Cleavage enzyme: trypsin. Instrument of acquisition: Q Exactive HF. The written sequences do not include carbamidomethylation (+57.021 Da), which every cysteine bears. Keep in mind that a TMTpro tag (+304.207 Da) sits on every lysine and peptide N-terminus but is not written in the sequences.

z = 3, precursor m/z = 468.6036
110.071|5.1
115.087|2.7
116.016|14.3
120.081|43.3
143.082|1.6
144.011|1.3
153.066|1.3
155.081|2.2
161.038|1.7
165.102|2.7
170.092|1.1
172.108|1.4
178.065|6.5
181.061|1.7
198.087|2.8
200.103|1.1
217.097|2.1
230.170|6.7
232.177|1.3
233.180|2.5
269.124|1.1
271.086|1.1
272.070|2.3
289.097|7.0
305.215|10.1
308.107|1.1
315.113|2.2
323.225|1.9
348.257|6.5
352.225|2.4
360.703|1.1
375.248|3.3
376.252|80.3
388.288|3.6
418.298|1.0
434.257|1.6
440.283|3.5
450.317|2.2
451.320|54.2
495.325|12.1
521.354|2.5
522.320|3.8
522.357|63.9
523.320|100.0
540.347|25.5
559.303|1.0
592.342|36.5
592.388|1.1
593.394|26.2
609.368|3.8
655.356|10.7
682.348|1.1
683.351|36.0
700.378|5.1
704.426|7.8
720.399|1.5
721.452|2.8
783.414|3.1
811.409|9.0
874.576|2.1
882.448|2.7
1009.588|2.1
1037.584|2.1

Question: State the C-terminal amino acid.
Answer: Lysine, written K.

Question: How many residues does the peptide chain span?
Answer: Residue count: 7.

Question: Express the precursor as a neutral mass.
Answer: Multiplying (m/z − 1.00728) by 3 gives a neutral mass of 1402.789 Da.

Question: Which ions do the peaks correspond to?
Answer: 523.320 b2, 376.252 b1, 522.357 y2, 451.320 y1, 120.081 imm(F), 683.351 b3, 593.394 y3, 495.325 a2, 655.356 a3, 305.215 cleaved tag, 811.409 b4, 704.426 y4-NH3, 289.097 internal-CQ, 348.257 a1, 783.414 a4, 721.452 y4, 115.087 internal-AA-CO, 882.448 b5, 143.082 internal-AA, 172.108 internal-QA-CO, 200.103 internal-QA, 308.107 internal-FC

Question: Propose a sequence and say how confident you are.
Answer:
#1 AFCQAAK (confidence 99%)